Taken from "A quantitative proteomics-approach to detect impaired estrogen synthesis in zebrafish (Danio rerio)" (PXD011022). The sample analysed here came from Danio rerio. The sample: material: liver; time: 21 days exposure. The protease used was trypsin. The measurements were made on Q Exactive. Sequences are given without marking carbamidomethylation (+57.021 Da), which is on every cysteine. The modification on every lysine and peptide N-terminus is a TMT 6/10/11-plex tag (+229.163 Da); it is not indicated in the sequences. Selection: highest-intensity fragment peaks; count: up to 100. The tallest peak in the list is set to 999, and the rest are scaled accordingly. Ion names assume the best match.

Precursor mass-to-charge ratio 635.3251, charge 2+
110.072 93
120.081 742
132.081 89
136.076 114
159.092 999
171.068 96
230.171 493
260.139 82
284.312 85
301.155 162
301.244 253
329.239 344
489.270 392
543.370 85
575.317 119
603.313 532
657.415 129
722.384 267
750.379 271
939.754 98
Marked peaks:
b1 +V 329.24
b2 +C 489.27
b3 +N 603.31
b4 +F 750.38
a1 301.24
a3 575.32
a4 722.38
imm(F) 120.08
imm(W) 159.09
intact tag 230.17
Proposed sequence: VCNFTTWI [95%]
PTMs: only the fixed ones; Calculated monoisotopic mass: 1268.6426 Da; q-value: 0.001; Protein: trypsin (prss1, Q561Z7); Position in protein: 233-240; Order not fixed by the main ion series: T5-I8